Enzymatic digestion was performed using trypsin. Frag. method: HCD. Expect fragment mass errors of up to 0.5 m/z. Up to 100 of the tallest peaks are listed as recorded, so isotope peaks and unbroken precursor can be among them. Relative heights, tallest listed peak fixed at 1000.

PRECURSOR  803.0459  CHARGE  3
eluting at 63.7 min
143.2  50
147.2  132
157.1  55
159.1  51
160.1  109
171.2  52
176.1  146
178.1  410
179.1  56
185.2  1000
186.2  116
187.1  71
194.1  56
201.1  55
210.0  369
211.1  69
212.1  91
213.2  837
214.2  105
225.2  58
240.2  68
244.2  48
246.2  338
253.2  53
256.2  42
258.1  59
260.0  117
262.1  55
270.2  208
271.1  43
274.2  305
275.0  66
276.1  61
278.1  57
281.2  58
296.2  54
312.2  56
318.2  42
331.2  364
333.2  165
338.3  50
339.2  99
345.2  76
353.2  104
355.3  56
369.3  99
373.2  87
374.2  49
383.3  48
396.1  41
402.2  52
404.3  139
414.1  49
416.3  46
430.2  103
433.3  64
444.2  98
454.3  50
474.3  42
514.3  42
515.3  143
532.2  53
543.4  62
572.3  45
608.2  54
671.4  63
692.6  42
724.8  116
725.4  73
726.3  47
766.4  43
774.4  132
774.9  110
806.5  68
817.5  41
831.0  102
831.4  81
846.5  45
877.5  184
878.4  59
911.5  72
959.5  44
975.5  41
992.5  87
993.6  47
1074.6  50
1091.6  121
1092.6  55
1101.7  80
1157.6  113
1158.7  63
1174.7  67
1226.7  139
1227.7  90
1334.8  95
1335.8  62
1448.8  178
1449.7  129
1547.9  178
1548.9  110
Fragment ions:
147.2,y1 +K
333.2,y3 +GE
404.3,y4 +A
532.2,y5 +Q
806.5,y7 +NC[Carbamidomethyl]
877.5,y8 +A
992.5,y9 +D
1091.6,y10 +V
157.1,b1 +[Carbamidomethyl]-V
270.2,b2 +L
369.3,b3 +V
185.2,b3++
258.1,y2-H2O
514.3,y5-H2O
515.3,y5-NH3
975.5,y9-NH3
878.4,y8 isotope
1092.6,y10 isotope
Sequences that fit:
  [Carbamidomethyl]-VLVGLC[Carbamidomethyl]IVNC[Carbamidomethyl]MVDANC[Carbamidomethyl]QAGEK 30%
Neutral mass: 2406.116 Da